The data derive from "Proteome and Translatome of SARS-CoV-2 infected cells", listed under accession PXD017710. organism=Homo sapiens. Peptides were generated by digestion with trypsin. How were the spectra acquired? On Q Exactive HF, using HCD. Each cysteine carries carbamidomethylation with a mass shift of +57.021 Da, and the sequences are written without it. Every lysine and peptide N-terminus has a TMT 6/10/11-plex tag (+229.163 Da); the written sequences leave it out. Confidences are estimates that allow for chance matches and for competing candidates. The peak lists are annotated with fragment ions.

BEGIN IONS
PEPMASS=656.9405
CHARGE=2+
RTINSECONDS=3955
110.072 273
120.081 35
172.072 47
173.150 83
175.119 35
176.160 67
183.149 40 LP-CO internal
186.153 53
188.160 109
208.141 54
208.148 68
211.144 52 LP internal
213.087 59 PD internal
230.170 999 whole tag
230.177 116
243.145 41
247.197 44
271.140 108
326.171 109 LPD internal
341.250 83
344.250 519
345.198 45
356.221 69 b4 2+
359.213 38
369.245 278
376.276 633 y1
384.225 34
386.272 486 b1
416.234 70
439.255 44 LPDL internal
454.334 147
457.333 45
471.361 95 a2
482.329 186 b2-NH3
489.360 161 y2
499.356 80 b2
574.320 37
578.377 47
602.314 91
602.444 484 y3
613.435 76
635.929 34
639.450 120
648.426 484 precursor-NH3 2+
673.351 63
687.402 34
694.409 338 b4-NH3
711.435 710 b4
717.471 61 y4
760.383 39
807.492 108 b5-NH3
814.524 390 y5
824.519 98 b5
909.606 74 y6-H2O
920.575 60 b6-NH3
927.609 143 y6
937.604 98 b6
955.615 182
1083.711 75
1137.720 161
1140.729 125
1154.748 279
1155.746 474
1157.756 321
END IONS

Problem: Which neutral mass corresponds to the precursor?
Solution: 1311.866 Da. Working: subtract the proton mass 1.00728 from the m/z, then multiply by 2.

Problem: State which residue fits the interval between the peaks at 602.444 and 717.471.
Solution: The gap amounts to 115.027; the matching residue is aspartate (D) at residue mass 115.027.

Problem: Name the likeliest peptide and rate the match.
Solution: {"RLPDLIK": "99%"}

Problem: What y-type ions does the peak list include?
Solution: y1, y2, y3, y4, y5 and y6.